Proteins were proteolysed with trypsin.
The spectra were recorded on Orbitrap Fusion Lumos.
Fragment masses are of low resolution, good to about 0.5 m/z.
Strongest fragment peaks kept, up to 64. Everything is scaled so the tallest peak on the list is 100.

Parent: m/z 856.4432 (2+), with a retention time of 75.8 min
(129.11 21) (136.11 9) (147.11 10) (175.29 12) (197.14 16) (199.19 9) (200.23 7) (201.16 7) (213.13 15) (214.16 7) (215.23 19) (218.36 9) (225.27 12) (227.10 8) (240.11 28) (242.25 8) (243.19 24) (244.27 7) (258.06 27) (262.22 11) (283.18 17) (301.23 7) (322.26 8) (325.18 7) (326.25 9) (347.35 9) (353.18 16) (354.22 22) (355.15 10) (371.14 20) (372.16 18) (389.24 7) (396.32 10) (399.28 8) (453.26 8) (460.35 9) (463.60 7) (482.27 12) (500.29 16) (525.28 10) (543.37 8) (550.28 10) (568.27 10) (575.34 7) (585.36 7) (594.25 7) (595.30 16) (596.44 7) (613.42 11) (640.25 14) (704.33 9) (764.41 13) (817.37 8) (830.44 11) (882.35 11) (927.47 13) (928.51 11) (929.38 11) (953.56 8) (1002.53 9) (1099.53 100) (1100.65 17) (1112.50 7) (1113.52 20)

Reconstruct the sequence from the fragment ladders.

Neutral mass 1710.872 Da (precursor m/z 856.4432, 2+).

y fragments, read from the C-terminus, starting with one water and one proton (19.018):
y1 147.11: +128.09 = K/Q
y2 218.36: +71.25 = A
y3 347.35: +128.99 = E
y4 460.35: +113.00 = L/I
y5 575.34: +114.99 = D
y6 704.33: +128.99 = E
y7 817.37: +113.04 = L/I
y9 1002.53: +185.16 = a gap that may be A + N, or G + K/Q (this step gives no order)
y10 1099.53: +97.00 = P
Remaining mass between the last y ion and MH+: 612.35 = residues not identified by this step

Series: b; read from: N-terminus; start: a proton (1.007):
b2 243.19: +242.18 = a gap that may be E + L/I, or K/Q + N (this step gives no order)
b4 500.29: +257.10 = a gap that may be A + W, or C(+57.02) + P, or E + K/Q, or R + T (this step gives no order)
b5 613.42: +113.13 = L/I

What the steps support is [242.18 Da][257.10 Da]LP[185.16 Da]LEDLEA(K/Q); they leave the rest open. Mass does not tell L from I, so L stands for either.

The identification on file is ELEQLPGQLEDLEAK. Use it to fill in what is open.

EL accounts for the 242.18 gap (calc. 242.127).
EQ accounts for the 257.10 gap (calc. 257.101).
GQ accounts for the 185.16 gap (calc. 185.080).
Whole peptide: calculated 1710.868 Da, measured 1710.872.

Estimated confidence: 99%
Peaks accounted for: 147.11 (y1 +K), 218.36 (y2 +A), 347.35 (y3 +E), 460.35 (y4 +L), 575.34 (y5 +D), 704.33 (y6 +E), 817.37 (y7 +L), 1002.53 (y9 +GQ), 1099.53 (y10 +P), 550.28 (y10++), 243.19 (b2 +EL), 500.29 (b4 +EQ), 613.42 (b5 +L), 129.11 (y1-H2O), 927.47 (y8-H2O), 225.27 (b2-H2O), 354.22 (b3-H2O), 482.27 (b4-H2O), 595.30 (b5-H2O), 215.23 (a2), 585.36 (a5), 1100.65 (y10 iso1)